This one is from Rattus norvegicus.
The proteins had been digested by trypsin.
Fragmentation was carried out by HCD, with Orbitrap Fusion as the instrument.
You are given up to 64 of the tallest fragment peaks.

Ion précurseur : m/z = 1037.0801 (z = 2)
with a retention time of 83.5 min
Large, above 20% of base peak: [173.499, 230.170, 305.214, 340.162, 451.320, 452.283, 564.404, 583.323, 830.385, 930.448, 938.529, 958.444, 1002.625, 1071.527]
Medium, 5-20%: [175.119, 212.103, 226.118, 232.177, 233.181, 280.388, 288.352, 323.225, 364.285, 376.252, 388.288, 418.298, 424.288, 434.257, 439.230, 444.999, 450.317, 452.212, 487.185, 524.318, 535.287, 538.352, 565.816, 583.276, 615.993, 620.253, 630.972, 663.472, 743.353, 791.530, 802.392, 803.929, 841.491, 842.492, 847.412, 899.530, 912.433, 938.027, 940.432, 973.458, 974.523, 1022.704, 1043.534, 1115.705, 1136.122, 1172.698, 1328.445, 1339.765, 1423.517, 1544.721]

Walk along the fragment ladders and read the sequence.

The precursor m/z of 1037.0801 at charge 2+ translates to a neutral mass of 2072.146 Da.

y-ion series, C-terminus onward, starting at 19.018 (water plus a proton):
y1 451.320: +432.302 = K(+304.21)
y2 564.404: +113.084 = L/I
y3 663.472: +99.068 = V
y4 791.530: +128.058 = Q
y6 1002.625: +211.095 = perhaps N + P (order unknown)
y7 1115.705: +113.080 = L/I
What remains between the final y ion and the whole peptide (MH+)? 957.45 = a stretch of undetermined residues

b ladder, read from the N-terminal end, beginning with a proton (1.007):
b1 452.283: +451.276 = F with the terminal +304.21
b2 583.323: +131.040 = M
b3 743.353: +160.030 = C(+57.02)
b4 830.385: +87.032 = S
b5 958.444: +128.059 = Q
b6 1071.527: +113.083 = L/I

Partial sequence: (+304.21)-FMC(+57.02)SQL[gap 211.095]QVLK(+304.21). I and L are not distinguished.

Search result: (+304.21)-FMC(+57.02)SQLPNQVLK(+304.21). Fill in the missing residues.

Gap 211.095 -> PN (211.096)
The whole peptide comes to 2072.141 Da, against 2072.146 measured.

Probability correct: 0.99
Fragment annotation: {"212.103": "internal PN", "305.214": "whole tag", "340.162": "internal PNQ", "424.288": "a1+", "439.230": "internal PNQV", "451.320": "y1+", "452.283": "b1+", "564.404": "y2+", "583.323": "b2+", "663.472": "y3+", "743.353": "b3+", "791.530": "y4+", "802.392": "a4+", "830.385": "b4+", "930.448": "a5+", "940.432": "b5-H2O+", "958.444": "b5+", "1002.625": "y6+", "1043.534": "a6+", "1071.527": "b6+", "1115.705": "y7+"}